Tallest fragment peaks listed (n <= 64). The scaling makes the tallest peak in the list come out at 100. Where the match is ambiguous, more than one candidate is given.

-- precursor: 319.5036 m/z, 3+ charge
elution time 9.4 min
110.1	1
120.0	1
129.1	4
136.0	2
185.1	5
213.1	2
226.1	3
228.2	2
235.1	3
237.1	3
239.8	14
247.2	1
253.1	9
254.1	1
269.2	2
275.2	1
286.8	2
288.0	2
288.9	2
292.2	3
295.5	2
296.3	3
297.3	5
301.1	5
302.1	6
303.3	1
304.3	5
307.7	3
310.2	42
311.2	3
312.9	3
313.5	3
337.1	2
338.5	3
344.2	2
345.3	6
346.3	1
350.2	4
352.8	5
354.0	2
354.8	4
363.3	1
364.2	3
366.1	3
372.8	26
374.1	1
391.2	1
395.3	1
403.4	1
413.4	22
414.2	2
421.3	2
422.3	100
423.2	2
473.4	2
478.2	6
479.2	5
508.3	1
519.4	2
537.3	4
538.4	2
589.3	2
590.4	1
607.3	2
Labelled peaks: {"a2": 185.1, "b2": 213.1, "y4^2+": 239.8, "y5^2+": 304.3, "b3": 350.2, "y6^2+": 372.8, "y4": 478.2}
Plausible peptides:
1) VIHEEMAK: 90%
Modifications: none
Mass error: +9.7 ppm
Matched intensity: 17%
Protein match: L-aspartate oxidase (nadB, P38032)
Residues: 278-285
Taxon: Bacillus subtilis

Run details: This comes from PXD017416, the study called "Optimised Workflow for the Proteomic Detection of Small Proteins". The sample comes from Bacillus subtilis subsp. subtilis str. 168. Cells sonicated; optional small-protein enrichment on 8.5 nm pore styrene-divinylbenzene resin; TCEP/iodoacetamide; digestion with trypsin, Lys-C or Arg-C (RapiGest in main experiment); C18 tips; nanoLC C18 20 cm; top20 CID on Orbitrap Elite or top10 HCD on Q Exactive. Sample conditions: strain: 168 trp+; material: cells (intracellular proteins); extract: Arg-C digest; method: LTQ Orbitrap Elite, CID. Enzymatic digestion was performed using trypsin. The method of fragmentation was CID. Expect fragment mass errors of up to 0.5 m/z.